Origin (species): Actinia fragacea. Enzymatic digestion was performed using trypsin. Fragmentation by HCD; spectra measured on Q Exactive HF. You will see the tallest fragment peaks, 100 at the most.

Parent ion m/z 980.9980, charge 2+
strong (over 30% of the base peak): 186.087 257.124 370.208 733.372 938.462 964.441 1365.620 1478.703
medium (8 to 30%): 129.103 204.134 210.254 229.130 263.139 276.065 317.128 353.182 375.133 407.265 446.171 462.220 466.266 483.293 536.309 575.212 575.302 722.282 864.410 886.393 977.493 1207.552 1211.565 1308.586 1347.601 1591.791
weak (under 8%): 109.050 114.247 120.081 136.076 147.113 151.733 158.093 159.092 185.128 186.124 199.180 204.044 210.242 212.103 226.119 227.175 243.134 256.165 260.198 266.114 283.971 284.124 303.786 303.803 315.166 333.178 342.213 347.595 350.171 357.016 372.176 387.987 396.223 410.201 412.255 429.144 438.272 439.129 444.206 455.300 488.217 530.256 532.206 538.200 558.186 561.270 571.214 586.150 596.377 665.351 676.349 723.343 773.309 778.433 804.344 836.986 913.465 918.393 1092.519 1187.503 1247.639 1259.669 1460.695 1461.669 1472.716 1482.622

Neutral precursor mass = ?
Taking the proton mass 1.00728 off the m/z and then multiplying by 2 gives 1959.981 Da.

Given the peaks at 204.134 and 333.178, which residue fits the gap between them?
Observed difference: 129.044. Matching residue: glutamate (E). Residue mass: 129.043.

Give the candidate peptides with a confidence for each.
NAAIILGTDDIMGTIEEGK - 0.99

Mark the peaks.
257.124 b3; 370.208 b4; 1365.620 y13; 1478.703 y14; 186.087 b2; 733.372 y7; 483.293 b5; 864.410 y8; 1591.791 y15; 229.130 a3; 462.220 y4; 977.493 y9; 575.302 y5; 1347.601 y13-H2O; 466.266 b5-NH3; 353.182 b4-NH3; 129.103 y1-H2O; 204.134 y2; 1207.552 y11; 676.349 y6; 342.213 a4; 596.377 b6; 199.180 int(II-CO); 1092.519 y10; 158.093 a2; 372.176 int(IEE); 1460.695 y14-H2O; 455.300 a5; 315.166 y3-H2O; 243.134 int(IE); 444.206 y4-H2O; 147.113 y1; 227.175 int(II); 333.178 y3; 1461.669 y14-NH3; 256.165 int(AAI); 185.128 int(AI); 186.124 y2-H2O

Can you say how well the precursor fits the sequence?
The error is -0.4 ppm, given a calculated m/z of 980.9984.